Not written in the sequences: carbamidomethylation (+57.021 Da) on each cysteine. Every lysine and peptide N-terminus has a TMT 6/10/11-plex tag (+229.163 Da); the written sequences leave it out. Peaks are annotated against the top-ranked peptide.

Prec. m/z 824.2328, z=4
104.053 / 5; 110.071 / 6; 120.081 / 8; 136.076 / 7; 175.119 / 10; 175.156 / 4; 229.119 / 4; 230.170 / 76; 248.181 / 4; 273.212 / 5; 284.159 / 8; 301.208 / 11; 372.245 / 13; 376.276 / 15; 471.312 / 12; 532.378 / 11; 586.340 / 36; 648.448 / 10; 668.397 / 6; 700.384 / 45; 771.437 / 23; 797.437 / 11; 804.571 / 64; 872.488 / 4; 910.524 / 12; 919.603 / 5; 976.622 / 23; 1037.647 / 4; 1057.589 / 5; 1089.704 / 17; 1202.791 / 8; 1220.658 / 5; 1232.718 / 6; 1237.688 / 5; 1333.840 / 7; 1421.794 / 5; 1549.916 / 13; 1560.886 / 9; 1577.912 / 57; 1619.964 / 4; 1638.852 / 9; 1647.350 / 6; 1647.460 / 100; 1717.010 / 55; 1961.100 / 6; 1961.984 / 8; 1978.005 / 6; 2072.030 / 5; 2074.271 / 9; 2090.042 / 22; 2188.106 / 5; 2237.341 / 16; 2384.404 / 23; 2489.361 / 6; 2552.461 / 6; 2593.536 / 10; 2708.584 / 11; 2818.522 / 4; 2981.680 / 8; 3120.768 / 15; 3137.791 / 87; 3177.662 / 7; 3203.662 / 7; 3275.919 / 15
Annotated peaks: y1 +K at 376.276 | y3 +AK at 804.571 | y4 +D at 919.603 | y5 +G at 976.622 | y6 +L at 1089.704 | y7 +L at 1202.791 | y8 +M at 1333.840 | y11 +NTA at 1619.964 | y12 +P at 1717.010 | y13 +K at 2074.271 | y13(2+) at 1037.647 | y14 +Y at 2237.341 | y15 +F at 2384.404 | y18 +NPI at 2708.584 | b1 +A at 301.208 | b2 +A at 372.245 | b3 +V at 471.312 | b4 +D at 586.340 | b5 +N at 700.384 | b6 +P at 797.437 | b7 +I at 910.524 | b8 +F at 1057.589 | b9 +Y at 1220.658 | b10 +K at 1577.912 | b14 at 1961.100 | b10-17 at 1560.886 | a1 at 273.212 | a10 at 1549.916 | p(2+) at 1647.460 | FYK internal at 668.397 | imm M at 104.053 | imm F at 120.081 | imm Y at 136.076 | whole tag at 230.170
Sequence: AAVDNPIFYKPNTAMLLGDAKK
Confidence in the match: 0.99
Modified residues: only the fixed ones
Calculated monoisotopic mass: 3292.9029 Da
Matched intensity: 68%
Protein match: NAD(P) transhydrogenase, mitochondrial (NNT, Q13423)
Protein positions: 1050-1071
Protein's organism: Homo sapiens
Cleavage: one end was not made by the enzyme
Order not fixed by the main ion series: N12-A14, A20-K21

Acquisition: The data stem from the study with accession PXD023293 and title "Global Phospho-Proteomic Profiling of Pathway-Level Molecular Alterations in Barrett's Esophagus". The sample material stems from Homo sapiens. Pilot study mapping proteome and phosphoproteome changes in Barrett's esophagus lesions versus paired adjacent normal squamous tissue and biopsies from non-Barrett's patients. Two cohorts of ten biopsies each (discovery, deeply fractionated; validation, shallow) were TMT-multiplexed, with phosphopeptide enrichment. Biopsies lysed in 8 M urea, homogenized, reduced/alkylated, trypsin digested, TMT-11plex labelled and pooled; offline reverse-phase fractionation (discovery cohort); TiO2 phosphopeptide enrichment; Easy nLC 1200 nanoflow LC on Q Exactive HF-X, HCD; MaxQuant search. The sample: material: esophageal biopsy; multiplexed: Barrett's esophagus, paired adjacent normal and non-Barrett's control biopsies. The peptides result from digestion with trypsin. Instrument for these spectra: Q Exactive HF-X. The peak lists were processed by MaxQuant, which moves fragments of known charge to their 1+ m/z.